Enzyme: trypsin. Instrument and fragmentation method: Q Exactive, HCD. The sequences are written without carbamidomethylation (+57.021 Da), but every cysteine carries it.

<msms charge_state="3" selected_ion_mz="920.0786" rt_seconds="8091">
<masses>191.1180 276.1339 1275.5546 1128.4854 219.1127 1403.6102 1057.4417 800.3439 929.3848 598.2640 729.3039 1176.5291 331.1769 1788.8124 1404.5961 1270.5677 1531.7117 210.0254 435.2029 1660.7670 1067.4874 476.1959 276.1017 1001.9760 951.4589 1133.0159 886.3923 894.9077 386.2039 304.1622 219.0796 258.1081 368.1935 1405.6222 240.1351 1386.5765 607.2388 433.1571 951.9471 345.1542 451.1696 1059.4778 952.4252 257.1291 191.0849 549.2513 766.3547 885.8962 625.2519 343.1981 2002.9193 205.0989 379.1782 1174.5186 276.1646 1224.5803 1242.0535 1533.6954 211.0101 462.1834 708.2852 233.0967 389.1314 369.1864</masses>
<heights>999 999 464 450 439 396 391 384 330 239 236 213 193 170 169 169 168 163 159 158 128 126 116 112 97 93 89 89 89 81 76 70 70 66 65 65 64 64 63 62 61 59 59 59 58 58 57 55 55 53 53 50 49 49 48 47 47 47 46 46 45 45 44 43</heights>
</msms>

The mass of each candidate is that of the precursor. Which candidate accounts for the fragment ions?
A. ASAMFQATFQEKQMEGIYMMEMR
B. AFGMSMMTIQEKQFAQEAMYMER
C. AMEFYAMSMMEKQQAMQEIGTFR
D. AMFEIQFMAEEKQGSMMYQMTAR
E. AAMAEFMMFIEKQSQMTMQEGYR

The answer is AFGMSMMTIQEKQFAQEAMYMER, option B. The matched b and y ions number 1 for A, 26 for B, 0 for C, 0 for D and 1 for E.

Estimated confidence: 0.99
Peak labels: 304.1622: y(2), 435.2029: y(3), 598.2640: y(4), 729.3039: y(5), 800.3439: y(6), 929.3848: y(7), 1057.4417: y(8), 1128.4854: y(9), 1275.5546: y(10), 1403.6102: y(11), 1531.7117: y(12), 766.3547: y(12)(2+), 1660.7670: y(13), 1788.8124: y(14), 894.9077: y(14)(2+), 951.4589: y(15)(2+), 2002.9193: y(16), 1001.9760: y(16)(2+), 1067.4874: y(17)(2+), 1133.0159: y(18)(2+), 1176.5291: y(19)(2+), 1242.0535: y(20)(2+), 1270.5677: y(21)(2+), 219.1127: b(2), 276.1339: b(3), 625.2519: b(6), 1386.5765: y(11)-17, 885.8962: y(14)-18(2+), 886.3923: y(14)-17(2+), 476.1959: b(5)-18, 607.2388: b(6)-18, 952.4252: b(9)-18, 191.1180: a(2), 191.0849: MS-28 internal, 205.0989: FG internal, 219.0796: MS internal, 233.0967: MT internal, 258.1081: QE internal, 276.1017: GMS internal, 343.1981: TIQ internal, 368.1935: QEK-18 internal, 386.2039: QEK internal, 451.1696: SMMT internal